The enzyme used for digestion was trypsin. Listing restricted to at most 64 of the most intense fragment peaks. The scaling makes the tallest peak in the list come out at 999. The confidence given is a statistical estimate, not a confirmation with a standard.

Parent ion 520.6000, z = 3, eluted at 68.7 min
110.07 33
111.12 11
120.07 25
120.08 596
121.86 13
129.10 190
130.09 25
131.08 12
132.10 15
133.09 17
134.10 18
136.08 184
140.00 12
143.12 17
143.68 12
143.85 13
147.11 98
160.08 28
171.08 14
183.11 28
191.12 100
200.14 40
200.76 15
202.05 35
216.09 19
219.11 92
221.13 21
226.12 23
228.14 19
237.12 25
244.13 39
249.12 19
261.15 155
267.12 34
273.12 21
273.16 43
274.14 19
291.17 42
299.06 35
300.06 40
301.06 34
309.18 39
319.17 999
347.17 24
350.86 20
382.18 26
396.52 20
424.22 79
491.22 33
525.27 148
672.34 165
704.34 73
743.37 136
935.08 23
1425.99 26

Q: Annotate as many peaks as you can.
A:
ion	m/z
y1 +K	147.11
y2 +N	261.15
y2(2+)	131.08
y3 +Y	424.22
y4 +T	525.27
y5 +F	672.34
y6 +A	743.37
b2 +FA	219.11
b3 +Q	347.17
b5 +SG	491.22
b7 +VN	704.34
y1-H2O	129.10
y1-NH3	130.09
y2-NH3	244.13
a2	191.12
internal NI-CO	200.14
internal FT-CO	221.13
internal NI	228.14
internal FT	249.12
internal QSG	273.12
F immonium	120.08
Y immonium	136.08

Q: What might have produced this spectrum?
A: {"FAQSGVNIAFTYNK": 0.99}